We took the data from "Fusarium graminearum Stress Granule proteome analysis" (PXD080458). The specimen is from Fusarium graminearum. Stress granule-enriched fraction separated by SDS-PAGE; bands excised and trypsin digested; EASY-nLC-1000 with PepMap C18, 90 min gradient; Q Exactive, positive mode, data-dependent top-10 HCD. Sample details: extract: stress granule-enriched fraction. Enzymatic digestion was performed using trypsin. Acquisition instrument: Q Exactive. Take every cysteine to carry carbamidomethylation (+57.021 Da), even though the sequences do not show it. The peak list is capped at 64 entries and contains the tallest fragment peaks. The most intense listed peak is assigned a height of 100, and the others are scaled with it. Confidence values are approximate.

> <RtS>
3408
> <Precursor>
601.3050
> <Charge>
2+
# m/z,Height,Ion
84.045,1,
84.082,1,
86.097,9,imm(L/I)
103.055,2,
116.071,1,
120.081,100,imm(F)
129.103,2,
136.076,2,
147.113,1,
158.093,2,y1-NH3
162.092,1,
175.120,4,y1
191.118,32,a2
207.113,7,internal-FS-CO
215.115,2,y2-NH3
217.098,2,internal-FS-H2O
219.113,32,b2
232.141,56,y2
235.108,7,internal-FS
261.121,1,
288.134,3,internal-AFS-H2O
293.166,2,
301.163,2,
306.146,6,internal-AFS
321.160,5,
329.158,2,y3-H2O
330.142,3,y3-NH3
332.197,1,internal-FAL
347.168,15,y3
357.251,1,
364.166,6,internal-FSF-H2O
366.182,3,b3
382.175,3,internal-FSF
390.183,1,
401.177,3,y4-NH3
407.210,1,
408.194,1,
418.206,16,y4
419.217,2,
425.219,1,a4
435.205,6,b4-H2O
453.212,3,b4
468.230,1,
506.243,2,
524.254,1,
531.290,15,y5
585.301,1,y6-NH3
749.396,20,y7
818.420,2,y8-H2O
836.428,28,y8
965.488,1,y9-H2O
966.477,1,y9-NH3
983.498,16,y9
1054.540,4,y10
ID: FAFSFALAN(+0.98)GR 99%
Chemical formula: C57H80N14O15; Mass error: +2.2 ppm; Explained intensity: 93%; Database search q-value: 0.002; Protein's organism: Gibberella zeae; Measured neutral mass: 1200.595 Da; Order taken from the database: F5-A6